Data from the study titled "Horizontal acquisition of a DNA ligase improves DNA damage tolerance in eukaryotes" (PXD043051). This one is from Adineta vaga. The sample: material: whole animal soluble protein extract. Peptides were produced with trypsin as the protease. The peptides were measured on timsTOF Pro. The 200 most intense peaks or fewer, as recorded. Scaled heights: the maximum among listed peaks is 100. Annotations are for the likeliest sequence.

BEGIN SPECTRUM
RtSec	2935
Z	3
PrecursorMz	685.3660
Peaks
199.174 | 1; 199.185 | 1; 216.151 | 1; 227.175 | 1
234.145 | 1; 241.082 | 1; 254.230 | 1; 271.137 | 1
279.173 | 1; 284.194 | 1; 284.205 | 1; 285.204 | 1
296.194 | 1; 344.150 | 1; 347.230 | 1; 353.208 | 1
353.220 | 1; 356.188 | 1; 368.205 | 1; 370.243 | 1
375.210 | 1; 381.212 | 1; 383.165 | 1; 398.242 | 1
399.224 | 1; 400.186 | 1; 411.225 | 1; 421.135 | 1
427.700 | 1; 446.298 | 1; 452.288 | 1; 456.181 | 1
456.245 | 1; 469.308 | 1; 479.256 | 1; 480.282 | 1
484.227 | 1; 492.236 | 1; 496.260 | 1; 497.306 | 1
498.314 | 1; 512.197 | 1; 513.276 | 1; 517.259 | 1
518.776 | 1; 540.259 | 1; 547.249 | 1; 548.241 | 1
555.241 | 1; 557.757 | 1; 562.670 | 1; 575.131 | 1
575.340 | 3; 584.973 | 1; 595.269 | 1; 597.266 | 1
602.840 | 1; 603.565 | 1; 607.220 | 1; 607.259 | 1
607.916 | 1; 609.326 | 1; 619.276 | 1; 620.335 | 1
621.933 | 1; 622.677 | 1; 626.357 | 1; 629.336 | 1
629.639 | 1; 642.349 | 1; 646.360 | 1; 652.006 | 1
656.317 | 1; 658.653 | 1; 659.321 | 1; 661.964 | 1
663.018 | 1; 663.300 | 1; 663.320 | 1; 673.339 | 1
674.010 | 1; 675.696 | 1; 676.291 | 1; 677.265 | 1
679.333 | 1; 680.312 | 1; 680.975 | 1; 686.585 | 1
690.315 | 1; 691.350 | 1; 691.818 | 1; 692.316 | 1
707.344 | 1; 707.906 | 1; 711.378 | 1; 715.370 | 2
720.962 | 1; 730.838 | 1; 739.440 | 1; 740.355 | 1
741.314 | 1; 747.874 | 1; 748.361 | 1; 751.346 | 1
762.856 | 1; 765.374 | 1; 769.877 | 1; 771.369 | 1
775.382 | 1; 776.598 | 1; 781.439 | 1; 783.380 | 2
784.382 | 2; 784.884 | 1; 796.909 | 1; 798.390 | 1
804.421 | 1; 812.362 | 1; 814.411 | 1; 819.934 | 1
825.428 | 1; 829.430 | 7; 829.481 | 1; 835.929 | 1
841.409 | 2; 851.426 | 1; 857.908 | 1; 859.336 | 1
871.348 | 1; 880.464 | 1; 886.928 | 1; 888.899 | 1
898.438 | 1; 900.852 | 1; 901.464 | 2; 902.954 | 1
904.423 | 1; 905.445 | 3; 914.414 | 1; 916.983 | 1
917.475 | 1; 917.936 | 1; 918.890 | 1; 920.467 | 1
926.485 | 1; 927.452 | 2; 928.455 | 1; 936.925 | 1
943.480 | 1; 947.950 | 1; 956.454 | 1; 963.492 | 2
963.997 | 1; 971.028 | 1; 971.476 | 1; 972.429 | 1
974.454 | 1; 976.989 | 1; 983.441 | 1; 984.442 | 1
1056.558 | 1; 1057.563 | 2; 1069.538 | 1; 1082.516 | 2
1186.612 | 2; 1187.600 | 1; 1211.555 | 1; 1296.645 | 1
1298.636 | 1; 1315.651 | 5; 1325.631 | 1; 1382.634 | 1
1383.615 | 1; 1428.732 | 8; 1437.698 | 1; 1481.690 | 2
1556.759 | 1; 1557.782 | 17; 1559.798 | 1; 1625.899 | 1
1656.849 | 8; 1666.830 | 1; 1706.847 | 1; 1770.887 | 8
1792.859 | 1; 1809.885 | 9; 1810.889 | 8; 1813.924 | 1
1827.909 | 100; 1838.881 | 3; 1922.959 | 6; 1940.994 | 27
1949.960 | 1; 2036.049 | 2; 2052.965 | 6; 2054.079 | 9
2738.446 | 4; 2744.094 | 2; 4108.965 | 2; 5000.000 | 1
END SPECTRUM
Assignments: 227.175 -> b2 | 234.145 -> y2 | 284.194 -> b3 | 347.230 -> y3 | 368.205 -> int. RPN | 370.243 -> a4 | 381.212 -> b4-NH3 | 398.242 -> b4 | 400.186 -> int. GNVE | 446.298 -> y4 | 456.245 -> int. NVEL | 480.282 -> b5-NH3 | 497.306 -> b5 | 498.314 -> b5 iso1 | 555.241 -> int. PNDEV | 575.340 -> y5 | 609.326 -> b6-NH3 | 626.357 -> b6 | 673.339 -> y6-NH3 | 739.440 -> b7 | 901.464 -> y8 | 905.445 -> y16-H2O(2+) | 1057.563 -> y9 | 1186.612 -> y10 | 1298.636 -> y11-NH3 | 1315.651 -> y11 | 1428.732 -> y12 | 1557.782 -> y13 | 1656.849 -> y14 | 1770.887 -> y15 | 1809.885 -> y16-H2O | 1810.889 -> y16-H2O iso1 | 1827.909 -> y16 | 1940.994 -> y17 | 2054.079 -> parent
ID: IIGNVELEERPNDEVLSK [0.99]
Mods: none
Theoretical neutral mass: 2053.0691 Da
Mass error: +3.4 ppm
Explained intensity: 65%
Observed mass: 2053.076 Da
Order taken from the database: P11-D13, S17-K18